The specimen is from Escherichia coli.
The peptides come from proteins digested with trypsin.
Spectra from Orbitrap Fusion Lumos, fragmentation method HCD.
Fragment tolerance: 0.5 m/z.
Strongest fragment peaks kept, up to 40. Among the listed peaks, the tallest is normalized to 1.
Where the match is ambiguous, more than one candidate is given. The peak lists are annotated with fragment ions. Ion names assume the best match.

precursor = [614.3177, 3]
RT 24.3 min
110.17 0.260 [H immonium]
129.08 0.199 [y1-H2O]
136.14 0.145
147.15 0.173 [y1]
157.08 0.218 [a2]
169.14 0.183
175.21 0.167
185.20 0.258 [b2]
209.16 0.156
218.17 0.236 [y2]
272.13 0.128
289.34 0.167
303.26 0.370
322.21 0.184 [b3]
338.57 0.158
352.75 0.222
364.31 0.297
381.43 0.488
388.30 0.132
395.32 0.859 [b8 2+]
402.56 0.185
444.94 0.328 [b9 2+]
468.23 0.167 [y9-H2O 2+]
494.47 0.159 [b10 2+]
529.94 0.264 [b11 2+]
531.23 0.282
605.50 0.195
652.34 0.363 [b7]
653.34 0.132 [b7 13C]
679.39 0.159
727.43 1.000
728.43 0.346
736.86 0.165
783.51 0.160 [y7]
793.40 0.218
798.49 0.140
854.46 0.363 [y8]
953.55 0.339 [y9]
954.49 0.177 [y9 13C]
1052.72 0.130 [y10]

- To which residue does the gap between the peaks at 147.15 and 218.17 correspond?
  Delta = 71.02; match: alanine (A) (residue mass 71.04).

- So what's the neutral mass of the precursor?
  1839.931 Da [(m/z − 1.00728) × 3].

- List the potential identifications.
  LAHAMGAHVVAFTTSEAK 99%

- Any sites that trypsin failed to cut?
  Missed sites: 0.

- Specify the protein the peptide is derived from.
  Aldehyde reductase YahK (yahK, P75691), residues 193 to 210.

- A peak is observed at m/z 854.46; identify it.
  The identity of the m/z 854.46 peak is y8: the last 8 residues (AFTTSEAK), charge 1+.

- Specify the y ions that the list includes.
  y1, y2, y7, y8, y9 and y10.